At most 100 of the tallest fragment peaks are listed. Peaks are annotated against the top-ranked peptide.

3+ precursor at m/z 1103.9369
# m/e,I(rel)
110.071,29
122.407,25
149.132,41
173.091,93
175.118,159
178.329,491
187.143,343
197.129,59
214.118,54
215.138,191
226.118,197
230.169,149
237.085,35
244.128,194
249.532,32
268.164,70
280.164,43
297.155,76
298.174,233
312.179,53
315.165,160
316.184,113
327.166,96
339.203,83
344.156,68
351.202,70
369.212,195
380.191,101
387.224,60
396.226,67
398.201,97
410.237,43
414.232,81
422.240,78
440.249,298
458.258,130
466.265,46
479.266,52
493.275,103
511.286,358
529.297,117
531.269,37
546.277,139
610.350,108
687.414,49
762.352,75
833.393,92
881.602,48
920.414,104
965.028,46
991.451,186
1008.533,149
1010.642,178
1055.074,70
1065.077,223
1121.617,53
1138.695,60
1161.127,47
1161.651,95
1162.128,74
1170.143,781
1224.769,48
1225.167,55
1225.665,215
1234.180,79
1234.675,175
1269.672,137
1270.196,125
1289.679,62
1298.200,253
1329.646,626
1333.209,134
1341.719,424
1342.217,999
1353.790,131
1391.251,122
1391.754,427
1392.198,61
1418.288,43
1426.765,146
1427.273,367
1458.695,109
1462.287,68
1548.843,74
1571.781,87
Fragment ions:
110.071: imm H
173.091: int(TA)
175.118: y_1
187.143: a_2
197.129: b_2-H2O
214.118: int(AAA)
215.138: b_2
226.118: int(QP)
230.169: intact tag
244.128: int(TAA)
297.155: int(AQP)
298.174: b_3-H2O
312.179: y_2
315.165: int(TAAA)
316.184: b_3
339.203: int(QPI)
344.156: int(SGAQ)
369.212: b_4-H2O
387.224: b_4
410.237: int(AQPI)
440.249: b_5-H2O
458.258: b_5
511.286: b_6-H2O
529.297: b_6
546.277: y_4
610.350: b_7-H2O
762.352: y_6
833.393: y_7
881.602: int(PILSK[TMT6plex]L)
920.414: y_8
965.028: y_15++
991.451: y_9
1008.533: y_16++
1065.077: y_17++
1121.617: y_18++
1161.127: y_19-H2O++
1170.143: y_19++
1225.167: y_20-H2O++
1225.665: y_20-NH3++
1234.180: y_20++
1234.675: y_20++ 13C
1269.672: y_21++
1289.679: y_22-NH3++
1298.200: y_22++
1329.646: y_12
1333.209: y_23-NH3++
1341.719: y_23++
1342.217: y_23++ 13C
1391.251: y_24++
1426.765: y_25++
1427.273: y_25++ 13C
1458.695: y_13
1462.287: y_26++
1571.781: y_14
Interpretation: TLTAAAVSGAQPILSK[TMT6plex]LEPQIASASEYAHR (near certain, 99%)
Mods: a TMT 6/10/11-plex tag on K16
Theoretical neutral mass: 3308.7931 Da
Share of listed intensity explained: 76%
Bonds covered: 24 of 29
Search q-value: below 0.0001
Protein match: Perilipin-3 (PLIN3, O60664)
Protein's organism: Homo sapiens
Precursor neutral mass: 3308.789 Da
Residues the ladder does not order: T1-L2, P19-I21, S25-E26, Y27-A28

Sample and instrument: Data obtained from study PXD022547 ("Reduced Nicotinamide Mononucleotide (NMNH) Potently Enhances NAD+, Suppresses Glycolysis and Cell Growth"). Species sampled: Homo sapiens. Recorded for this sample: material: cultured cells. The protein sample was treated with trypsin for digestion. Tandem mass spectra were obtained on Orbitrap Fusion Lumos by means of HCD fragmentation.